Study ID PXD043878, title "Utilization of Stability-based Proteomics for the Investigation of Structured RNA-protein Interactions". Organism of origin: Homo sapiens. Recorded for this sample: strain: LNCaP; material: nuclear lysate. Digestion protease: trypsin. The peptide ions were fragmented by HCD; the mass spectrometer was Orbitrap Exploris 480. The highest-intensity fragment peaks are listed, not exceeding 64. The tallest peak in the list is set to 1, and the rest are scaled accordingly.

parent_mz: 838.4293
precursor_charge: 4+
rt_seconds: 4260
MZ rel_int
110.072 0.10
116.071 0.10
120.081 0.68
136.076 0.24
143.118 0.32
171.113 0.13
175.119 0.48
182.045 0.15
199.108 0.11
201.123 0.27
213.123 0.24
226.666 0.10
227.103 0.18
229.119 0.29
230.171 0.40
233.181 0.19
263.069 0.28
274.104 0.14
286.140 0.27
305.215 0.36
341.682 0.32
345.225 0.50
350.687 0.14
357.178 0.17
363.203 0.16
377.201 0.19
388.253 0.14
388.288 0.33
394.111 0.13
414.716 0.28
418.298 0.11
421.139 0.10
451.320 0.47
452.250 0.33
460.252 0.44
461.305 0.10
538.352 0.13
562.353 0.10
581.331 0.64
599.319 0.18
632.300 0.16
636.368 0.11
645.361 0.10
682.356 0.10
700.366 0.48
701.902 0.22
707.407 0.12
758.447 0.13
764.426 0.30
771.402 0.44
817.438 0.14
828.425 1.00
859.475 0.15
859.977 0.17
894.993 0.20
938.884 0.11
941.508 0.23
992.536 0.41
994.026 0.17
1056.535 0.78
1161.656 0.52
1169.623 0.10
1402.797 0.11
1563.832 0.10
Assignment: [TMTpro]-M[Oxidation]FTAGIDLMDM[Oxidation]ASDILQPK[TMTpro]GDDVAR, probability 50% / [TMTpro]-M[Oxidation]FTAGIDLM[Oxidation]DMASDILQPK[TMTpro]GDDVAR, probability 45%
Positional isomers that this scan does not fully resolve.
Protein: Delta(3,5)-Delta(2,4)-dienoyl-CoA isomerase, mitochondrial (ECH1, Q13011)
Position in protein: 113-137
Protein's organism: Homo sapiens
Fragment annotation for the leading candidate: 120.081 (immonium F), 143.118 (int. GI-CO), 171.113 (int. GI), 175.119 (y1), 201.123 (int. ID-CO), 229.119 (int. ID), 263.069 (int. DM[Oxidation]), 274.104 (int. ASD), 286.140 (int. GID), 305.215 (cleaved tag), 345.225 (y3), 357.178 (int. AGID), 394.111 (int. MDM[Oxidation]), 421.139 (int. DM[Oxidation]AS), 452.250 (b1), 460.252 (y4), 581.331 (y8²⁺), 599.319 (b2), 632.300 (y6), 636.368 (b3-CH4SO), 645.361 (y9²⁺), 682.356 (b3-H2O), 700.366 (b3), 701.902 (y10²⁺), 707.407 (b4-CH4SO), 758.447 (y11²⁺), 764.426 (b5-CH4SO), 771.402 (b4), 817.438 (int. PK[TMTpro]GDD), 828.425 (b5), 859.475 (y13²⁺), 859.977 (y13²⁺+i), 894.993 (y14²⁺), 941.508 (b6), 992.536 (b7-CH4SO), 1056.535 (b7), 1161.656 (y8), 1169.623 (b8), 1402.797 (y10)